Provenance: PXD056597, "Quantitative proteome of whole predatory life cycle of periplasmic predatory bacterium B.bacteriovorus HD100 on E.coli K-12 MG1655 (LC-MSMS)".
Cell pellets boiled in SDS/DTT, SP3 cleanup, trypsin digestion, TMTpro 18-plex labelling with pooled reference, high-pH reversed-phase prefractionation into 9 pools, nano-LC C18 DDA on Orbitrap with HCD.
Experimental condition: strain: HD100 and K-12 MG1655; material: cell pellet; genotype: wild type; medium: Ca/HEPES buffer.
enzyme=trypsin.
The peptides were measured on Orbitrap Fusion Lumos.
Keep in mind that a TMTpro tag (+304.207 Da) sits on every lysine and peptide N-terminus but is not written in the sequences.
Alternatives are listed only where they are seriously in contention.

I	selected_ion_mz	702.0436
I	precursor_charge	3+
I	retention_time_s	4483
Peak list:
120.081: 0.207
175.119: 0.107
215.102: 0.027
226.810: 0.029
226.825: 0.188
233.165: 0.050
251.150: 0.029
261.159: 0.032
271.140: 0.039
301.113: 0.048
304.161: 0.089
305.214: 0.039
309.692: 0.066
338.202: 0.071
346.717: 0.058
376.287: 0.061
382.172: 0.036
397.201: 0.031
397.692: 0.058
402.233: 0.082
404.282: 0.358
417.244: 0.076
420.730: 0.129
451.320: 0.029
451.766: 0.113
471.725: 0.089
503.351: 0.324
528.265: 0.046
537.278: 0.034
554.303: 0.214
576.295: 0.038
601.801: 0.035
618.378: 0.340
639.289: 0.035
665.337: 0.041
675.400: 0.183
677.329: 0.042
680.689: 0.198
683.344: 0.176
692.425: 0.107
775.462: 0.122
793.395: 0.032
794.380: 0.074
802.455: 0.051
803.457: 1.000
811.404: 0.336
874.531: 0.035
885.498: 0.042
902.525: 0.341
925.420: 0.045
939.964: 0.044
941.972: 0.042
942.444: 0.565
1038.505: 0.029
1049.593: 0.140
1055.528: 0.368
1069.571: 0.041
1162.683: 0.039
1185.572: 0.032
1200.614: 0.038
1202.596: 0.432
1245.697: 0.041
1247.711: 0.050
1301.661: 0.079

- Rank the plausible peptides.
  VVDGQVFLMQEHLER
Match confidence: very strong

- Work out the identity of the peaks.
  y1 = 175.119 | y2 = 304.161 | y3 = 417.244 | y4 = 554.303 | y5 = 683.344 | y6 = 811.404 | y7 = 942.444 | y7++ = 471.725 | y8 = 1055.528 | y8++ = 528.265 | y9 = 1202.596 | y9++ = 601.801 | y10 = 1301.661 | b1 = 404.282 | b2 = 503.351 | b3 = 618.378 | b4 = 675.400 | b5 = 803.457 | b6 = 902.525 | b7 = 1049.593 | b8 = 1162.683 | y4-NH3 = 537.278 | y5-H2O = 665.337 | y6-H2O = 793.395 | y6-NH3 = 794.380 | y6-H2O++ = 397.201 | y6-NH3++ = 397.692 | y7-NH3 = 925.420 | y8-NH3 = 1038.505 | y9-NH3 = 1185.572 | b6-NH3 = 885.498 | a1 = 376.287 | a5 = 775.462 | a6 = 874.531 | int VD = 215.102 | int FL-CO = 233.165 | int HL = 251.150 | int FL = 261.159 | int DGQ = 301.113 | immonium F = 120.081 | intact tag = 305.214

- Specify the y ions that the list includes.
  y1, y2, y3, y4, y5, y6, y7, y8, y9 and y10.

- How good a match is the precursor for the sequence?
  Calculation gives m/z 702.0442, hence an error of -0.8 ppm.